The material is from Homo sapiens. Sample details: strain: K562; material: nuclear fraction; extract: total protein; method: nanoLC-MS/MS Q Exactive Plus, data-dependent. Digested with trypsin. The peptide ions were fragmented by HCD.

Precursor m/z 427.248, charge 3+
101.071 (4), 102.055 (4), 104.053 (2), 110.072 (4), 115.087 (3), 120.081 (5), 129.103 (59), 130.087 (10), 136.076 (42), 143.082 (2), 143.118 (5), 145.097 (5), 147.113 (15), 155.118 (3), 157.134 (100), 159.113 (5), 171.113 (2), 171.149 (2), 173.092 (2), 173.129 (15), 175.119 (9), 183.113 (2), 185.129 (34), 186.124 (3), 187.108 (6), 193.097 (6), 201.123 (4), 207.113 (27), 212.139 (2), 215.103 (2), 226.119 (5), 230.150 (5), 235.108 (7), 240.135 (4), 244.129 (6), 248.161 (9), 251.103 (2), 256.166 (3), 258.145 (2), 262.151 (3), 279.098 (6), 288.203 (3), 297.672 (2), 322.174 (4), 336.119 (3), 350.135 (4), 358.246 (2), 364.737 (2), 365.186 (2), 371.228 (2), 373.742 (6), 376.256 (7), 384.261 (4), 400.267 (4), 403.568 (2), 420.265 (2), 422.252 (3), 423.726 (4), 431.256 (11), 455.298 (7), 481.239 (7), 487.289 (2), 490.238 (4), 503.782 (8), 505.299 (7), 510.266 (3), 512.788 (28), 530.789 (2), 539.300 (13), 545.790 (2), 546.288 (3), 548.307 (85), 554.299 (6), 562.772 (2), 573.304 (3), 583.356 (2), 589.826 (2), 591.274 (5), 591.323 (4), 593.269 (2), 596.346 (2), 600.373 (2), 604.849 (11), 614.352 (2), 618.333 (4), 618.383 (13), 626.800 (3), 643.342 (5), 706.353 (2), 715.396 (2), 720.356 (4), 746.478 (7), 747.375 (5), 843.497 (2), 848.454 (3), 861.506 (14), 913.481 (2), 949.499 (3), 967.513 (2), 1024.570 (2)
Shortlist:
- ALAYDKLEKTK (confidence 0.99)
PTMs: none; Formula: C58H98N14O18; Calculated monoisotopic mass: 1278.7184 Da; Protein: Myosin-10 (MYH10, P35580); Taxon: Homo sapiens; Measured neutral mass: 1278.722 Da
What each peak is:
a2 157.134
y9^2 548.307
y1-H2O 129.103
immonium Y 136.076
b2 185.129
y8^2 512.788
AY-CO internal 207.113
y1 147.113
y7 861.506
y9-H2O^2 539.300
y5 618.383
y10^2 604.849
y7^2 431.256
y1-NH3 130.087
y2 248.161
y8-H2O^2 503.782
AY internal 235.108
y6 746.478
y3 376.256
y4 505.299
DK internal 244.129
y6^2 373.742
YD internal 279.098
y2-H2O 230.150
EK-H2O internal 240.135
immonium E 102.055
AYD internal 350.135
b3 256.166
y7-H2O^2 422.252
y8 1024.570
y10^3 403.568
y7-H2O 843.497
y4-H2O 487.289
YD-CO internal 251.103
KLE internal 371.228
y6-H2O^2 364.737
EK internal 258.145
y5-H2O 600.373
y3-H2O 358.246